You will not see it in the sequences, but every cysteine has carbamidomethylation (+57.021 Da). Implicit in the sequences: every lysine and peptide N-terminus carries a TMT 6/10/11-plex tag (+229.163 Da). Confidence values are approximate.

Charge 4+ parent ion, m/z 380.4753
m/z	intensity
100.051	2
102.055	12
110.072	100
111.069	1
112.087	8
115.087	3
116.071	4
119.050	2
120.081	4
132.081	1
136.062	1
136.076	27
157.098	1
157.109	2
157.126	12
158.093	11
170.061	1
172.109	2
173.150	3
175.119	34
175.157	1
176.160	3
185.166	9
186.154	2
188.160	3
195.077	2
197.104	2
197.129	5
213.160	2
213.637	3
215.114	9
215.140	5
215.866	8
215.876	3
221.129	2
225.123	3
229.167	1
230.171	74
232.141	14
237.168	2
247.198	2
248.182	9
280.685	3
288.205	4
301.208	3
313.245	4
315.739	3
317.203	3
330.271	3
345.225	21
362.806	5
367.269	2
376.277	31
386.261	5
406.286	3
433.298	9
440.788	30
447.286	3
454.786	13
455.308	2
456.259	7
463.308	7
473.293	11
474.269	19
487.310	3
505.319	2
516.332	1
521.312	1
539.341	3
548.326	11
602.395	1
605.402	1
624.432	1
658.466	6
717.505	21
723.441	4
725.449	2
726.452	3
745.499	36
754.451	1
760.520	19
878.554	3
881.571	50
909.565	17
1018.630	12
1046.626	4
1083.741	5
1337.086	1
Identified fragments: 102.055 (Imm-E), 110.072 (Imm-H), 112.087 (Imm-R-NH3), 136.076 (Imm-Y), 157.109 (y1-H2O+), 158.093 (y1-NH3+), 175.119 (y1+), 215.114 (y2-NH3+), 230.171 (tag ion), 232.141 (y2+), 301.208 (b1+), 345.225 (y3+), 454.786 (b4++), 456.259 (y4-H2O+), 474.269 (y4+), 658.466 (b2+), 717.505 (a3+), 745.499 (b3+)
Putative IDs: {"AKSYHEIGR": "99%"}
Modified residues: only the fixed ones | Elemental formula: C62[13C]8H113N17[15N]2O18 | Intensity explained: 52% | Species: Homo sapiens

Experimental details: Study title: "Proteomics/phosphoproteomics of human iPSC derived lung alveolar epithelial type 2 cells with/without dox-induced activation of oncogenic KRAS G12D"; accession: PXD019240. The sample was obtained from Homo sapiens. Experimental condition: strain: iPSC line with NKX2-1 GFP and SFTPC tdTomato reporters; material: iPSC-derived alveolar epithelial type 2 cells; genotype: doxycycline-inducible KRAS G12D in AAVS1; extract: whole proteome; tmt mix: doxycycline vs vehicle. Protease for the digest: trypsin. MS instrument: Q Exactive HF-X. The peak lists were processed by MaxQuant, which moves fragments of known charge to their 1+ m/z.